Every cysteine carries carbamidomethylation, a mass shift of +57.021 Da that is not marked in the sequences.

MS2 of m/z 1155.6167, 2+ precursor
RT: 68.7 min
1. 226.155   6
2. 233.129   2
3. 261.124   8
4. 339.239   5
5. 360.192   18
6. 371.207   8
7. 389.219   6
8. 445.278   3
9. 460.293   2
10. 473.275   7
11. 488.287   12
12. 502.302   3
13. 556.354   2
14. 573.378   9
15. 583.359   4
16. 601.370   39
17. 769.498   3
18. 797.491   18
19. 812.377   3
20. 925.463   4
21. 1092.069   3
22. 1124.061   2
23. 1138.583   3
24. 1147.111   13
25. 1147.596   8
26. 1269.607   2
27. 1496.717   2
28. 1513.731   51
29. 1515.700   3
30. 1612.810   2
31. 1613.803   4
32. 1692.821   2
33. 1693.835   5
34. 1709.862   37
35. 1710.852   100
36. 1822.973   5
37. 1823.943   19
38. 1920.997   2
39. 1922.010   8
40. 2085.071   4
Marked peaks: {"y9": 812.377, "y10 +L": 925.463, "y12 +NV": 1138.583, "y13 +M": 1269.607, "y15 +PF": 1513.731, "y16 +V": 1612.810, "y17 +P": 1709.862, "y19 +VL": 1922.010, "y20 +Y": 2085.071, "b2 +KP": 226.155, "b3 +Y": 389.219, "b4 +V": 488.287, "b5 +L": 601.370, "b7 +PV": 797.491, "y15-NH3": 1496.717, "y17-NH3": 1692.821, "b3-H2O": 371.207, "b5-H2O": 583.359, "a4": 460.293, "a5": 573.378, "a7": 769.498, "parent-NH3++": 1147.111, "int. PY-CO": 233.129, "int. PY": 261.124, "int. PYV": 360.192, "int. PYVL": 473.275, "y16 isotope": 1613.803, "y17-NH3 isotope": 1693.835}
Putative IDs:
1. KPYVLPVPFMNVLNGGSHAGGR (prob. 0.98)
Molecular formula: C105H164N30O27S
Calculated monoisotopic mass: 2309.2103 Da
Error: +3.7 ppm
Intensity explained: 65%
Bond coverage: 10 of 21
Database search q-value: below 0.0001
Species: Sordaria macrospora
Precursor neutral mass: 2309.219 Da

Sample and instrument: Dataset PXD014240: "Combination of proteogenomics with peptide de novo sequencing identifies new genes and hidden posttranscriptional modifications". The material is from Sordaria macrospora. Experimental condition: strain: R19027 (wild type); genotype: wild type; genome: PRJNA391581; material: mycelium; time: 7 days; medium: BMM liquid medium; method: trypsin digestion, pH 8. The proteins underwent trypsin digestion.